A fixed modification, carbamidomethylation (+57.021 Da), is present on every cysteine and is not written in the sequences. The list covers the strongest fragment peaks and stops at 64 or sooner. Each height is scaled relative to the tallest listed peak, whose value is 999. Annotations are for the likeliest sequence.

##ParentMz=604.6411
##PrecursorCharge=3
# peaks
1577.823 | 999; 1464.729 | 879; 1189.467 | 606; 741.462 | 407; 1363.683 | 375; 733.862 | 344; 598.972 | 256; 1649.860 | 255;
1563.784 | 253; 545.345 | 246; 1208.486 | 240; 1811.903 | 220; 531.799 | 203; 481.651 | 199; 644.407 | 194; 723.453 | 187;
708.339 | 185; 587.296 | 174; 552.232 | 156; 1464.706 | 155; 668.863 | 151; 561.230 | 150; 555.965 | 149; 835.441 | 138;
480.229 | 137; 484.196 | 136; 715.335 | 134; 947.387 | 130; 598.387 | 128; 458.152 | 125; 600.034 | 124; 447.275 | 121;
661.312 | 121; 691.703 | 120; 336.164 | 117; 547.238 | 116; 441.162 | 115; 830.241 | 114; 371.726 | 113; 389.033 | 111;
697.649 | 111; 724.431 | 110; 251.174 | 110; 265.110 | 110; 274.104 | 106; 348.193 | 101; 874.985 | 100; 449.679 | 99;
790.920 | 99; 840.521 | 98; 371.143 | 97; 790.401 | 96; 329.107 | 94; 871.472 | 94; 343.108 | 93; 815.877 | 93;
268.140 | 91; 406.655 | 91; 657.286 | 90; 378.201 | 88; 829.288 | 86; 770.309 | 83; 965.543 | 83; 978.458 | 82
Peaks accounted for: 835.441 [y6] | 531.799 [y8²⁺ +VK] | 1363.683 [y11 +GDE] | 1464.729 [y12 +T] | 1577.823 [y13 +L] | 348.193 [b3 +YAL] | 598.972 [p-NH3³⁺] | 274.104 [internal TGD]
Candidate: YALTGDEVKKICMQR (prob. 90%)
Mods: only the fixed ones; Chemical formula: C77H130N22O24S2; Mass error: -3.0 ppm; Matched intensity: 27%; Precursor neutral mass: 1810.901 Da; Order taken from the database: Y1-A2, G5-E7, V8-K9, K10-R15

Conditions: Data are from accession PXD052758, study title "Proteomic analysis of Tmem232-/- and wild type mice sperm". Sampled organism(s): Mus musculus. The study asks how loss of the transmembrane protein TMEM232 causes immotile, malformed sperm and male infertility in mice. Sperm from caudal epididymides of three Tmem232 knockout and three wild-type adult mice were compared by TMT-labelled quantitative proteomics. Sample conditions: material: sperm from caudal epididymis; time: 8 weeks old; multiplexed genotypes: Tmem232 knockout and wild type. The proteins were cleaved with trypsin. Acquired on timsTOF Pro. These are deconvoluted peaks, so an ion of higher charge, the precursor included, can appear at its 1+ m/z.